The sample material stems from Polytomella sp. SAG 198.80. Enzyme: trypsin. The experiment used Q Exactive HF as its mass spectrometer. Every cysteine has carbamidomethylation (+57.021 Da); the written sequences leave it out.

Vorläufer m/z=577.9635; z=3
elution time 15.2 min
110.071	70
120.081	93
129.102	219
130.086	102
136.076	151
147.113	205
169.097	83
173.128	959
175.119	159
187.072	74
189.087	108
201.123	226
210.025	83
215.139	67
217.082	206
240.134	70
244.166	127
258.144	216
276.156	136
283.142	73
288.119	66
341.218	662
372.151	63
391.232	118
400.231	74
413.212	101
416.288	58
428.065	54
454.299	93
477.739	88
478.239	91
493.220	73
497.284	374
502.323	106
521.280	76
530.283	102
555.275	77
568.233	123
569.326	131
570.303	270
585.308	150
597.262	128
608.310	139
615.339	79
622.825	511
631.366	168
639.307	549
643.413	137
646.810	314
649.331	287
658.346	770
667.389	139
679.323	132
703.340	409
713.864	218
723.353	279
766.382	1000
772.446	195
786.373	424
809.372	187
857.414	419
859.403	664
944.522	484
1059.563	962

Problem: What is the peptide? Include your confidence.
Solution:
- SLSEAGQDANKELLEK, probability 99%

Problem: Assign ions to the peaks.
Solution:
147.113 → y1
276.156 → y2
502.323 → y4
631.366 → y5
1059.563 → y9
530.283 → y9++
622.825 → y11++
658.346 → y12++
766.382 → y14++
201.123 → b2
129.102 → y1-H2O
130.086 → y1-NH3
258.144 → y2-H2O
521.280 → y9-H2O++
585.308 → y10-H2O++
713.864 → y13-H2O++
173.128 → a2
187.072 → int(DA)
189.087 → int(SE-CO)
217.082 → int(SE)
288.119 → int(SEA)
372.151 → int(AGQD)